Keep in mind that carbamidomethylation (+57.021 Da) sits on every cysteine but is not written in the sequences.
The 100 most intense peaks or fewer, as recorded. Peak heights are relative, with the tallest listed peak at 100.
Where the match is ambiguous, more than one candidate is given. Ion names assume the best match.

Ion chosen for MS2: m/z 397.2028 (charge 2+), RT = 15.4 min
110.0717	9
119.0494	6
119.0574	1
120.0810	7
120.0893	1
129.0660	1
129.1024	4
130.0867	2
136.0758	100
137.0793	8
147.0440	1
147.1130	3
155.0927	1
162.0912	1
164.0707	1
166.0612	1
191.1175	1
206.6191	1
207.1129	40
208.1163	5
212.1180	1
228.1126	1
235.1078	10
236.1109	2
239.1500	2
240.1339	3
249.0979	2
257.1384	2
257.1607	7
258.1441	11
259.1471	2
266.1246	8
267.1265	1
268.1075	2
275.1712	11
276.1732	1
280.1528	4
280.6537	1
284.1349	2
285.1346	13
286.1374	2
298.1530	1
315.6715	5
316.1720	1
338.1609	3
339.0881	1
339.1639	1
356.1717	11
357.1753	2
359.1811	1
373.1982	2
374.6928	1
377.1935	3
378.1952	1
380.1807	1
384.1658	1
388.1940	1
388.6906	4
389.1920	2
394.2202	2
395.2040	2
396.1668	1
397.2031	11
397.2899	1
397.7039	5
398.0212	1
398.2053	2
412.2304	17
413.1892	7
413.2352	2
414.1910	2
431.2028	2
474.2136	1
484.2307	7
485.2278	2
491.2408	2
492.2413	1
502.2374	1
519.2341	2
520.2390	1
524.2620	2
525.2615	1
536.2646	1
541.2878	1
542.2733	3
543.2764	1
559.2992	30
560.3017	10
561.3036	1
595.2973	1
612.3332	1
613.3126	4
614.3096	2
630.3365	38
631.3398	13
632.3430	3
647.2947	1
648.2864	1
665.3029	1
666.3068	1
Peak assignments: 147.1130 y1+, 275.1712 y2+, 412.2304 y3+, 559.2992 y4+, 280.1528 y4++, 630.3365 y5+, 315.6715 y5++, 235.1078 b2+, 519.2341 b4+, 647.2947 b5+, 129.1024 y1-H2O+, 130.0867 y1-NH3+, 257.1607 y2-H2O+, 258.1441 y2-NH3+, 394.2202 y3-H2O+, 395.2040 y3-NH3+, 541.2878 y4-H2O+, 542.2733 y4-NH3+, 613.3126 y5-NH3+, 207.1129 a2+, 491.2408 a4+, 388.1940 prec-H2O++, 388.6906 prec-NH3++, 397.2031 prec++, 257.1384 internal-FH-CO, 266.1246 internal-HQ, 285.1346 internal-FH, 356.1717 internal-AFH, 484.2307 internal-AFHQ, 110.0717 imm H, 120.0810 imm F, 136.0758 imm Y, 137.0793 imm Y iso1, 208.1163 a2+ iso1, 236.1109 b2+ iso1, 259.1471 y2-NH3+ iso1, 267.1265 internal-HQ iso1, 276.1732 y2+ iso1, 280.6537 y4++ iso1, 286.1374 internal-FH iso1, 316.1720 y5++ iso1, 357.1753 internal-AFH iso1, 389.1920 prec-NH3++ iso1, 397.7039 prec++ iso1, 398.2053 prec++ iso2, 413.2352 y3+ iso1, 492.2413 a4+ iso1, 520.2390 b4+ iso1, 543.2764 y4-NH3+ iso1, 560.3017 y4+ iso1, 561.3036 y4+ iso2, 631.3398 y5+ iso1, 632.3430 y5+ iso2
Possible identities: {"YAFHQK": 0.99}
Mods: none; Formula: C38H52N10O9; Bonds covered: 5 of 5; Source protein: SH2 domain-containing protein 4A (SH2D4A, Q9H788); Precursor neutral mass: 792.391 Da

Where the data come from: The origin of the sample is Homo sapiens. The spectra were recorded with HCD fragmentation.